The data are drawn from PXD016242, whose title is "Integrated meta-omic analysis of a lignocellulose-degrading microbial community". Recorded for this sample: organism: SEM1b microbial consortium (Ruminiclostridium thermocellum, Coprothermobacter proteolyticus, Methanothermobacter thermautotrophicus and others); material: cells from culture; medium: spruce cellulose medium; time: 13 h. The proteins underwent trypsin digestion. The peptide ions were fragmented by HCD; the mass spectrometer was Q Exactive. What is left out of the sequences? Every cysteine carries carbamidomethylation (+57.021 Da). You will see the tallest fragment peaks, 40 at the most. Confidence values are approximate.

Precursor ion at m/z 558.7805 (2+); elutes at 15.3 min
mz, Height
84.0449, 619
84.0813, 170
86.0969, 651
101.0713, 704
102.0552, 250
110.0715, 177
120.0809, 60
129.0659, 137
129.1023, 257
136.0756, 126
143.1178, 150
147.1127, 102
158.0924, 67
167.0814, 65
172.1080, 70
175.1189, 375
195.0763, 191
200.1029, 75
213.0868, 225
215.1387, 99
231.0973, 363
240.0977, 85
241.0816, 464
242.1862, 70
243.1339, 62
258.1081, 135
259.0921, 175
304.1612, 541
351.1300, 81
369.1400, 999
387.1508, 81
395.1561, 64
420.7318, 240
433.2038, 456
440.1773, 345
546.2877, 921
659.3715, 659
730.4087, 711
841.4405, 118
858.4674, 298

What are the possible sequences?
EEQALLEER
Posterior probability: 99%
Other possibilities: nothing close

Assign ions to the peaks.
84.0449 -> imm E-18, 86.0969 -> imm L/I, 101.0713 -> imm Q, 102.0552 -> a1, 158.0924 -> y1-17, 172.1080 -> internal-QA-28, 175.1189 -> y1, 200.1029 -> internal-QA, 215.1387 -> internal-LE-28, 231.0973 -> a2, 240.0977 -> internal-EQ-18, 241.0816 -> b2-18, 243.1339 -> internal-LE, 258.1081 -> internal-EQ, 259.0921 -> b2, 304.1612 -> y2, 369.1400 -> b3-18, 387.1508 -> b3, 420.7318 -> y7-18(2+), 433.2038 -> y3, 440.1773 -> b4-18, 546.2877 -> y4, 659.3715 -> y5, 730.4087 -> y6, 841.4405 -> y7-17, 858.4674 -> y7

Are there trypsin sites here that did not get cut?
Missed sites: 0.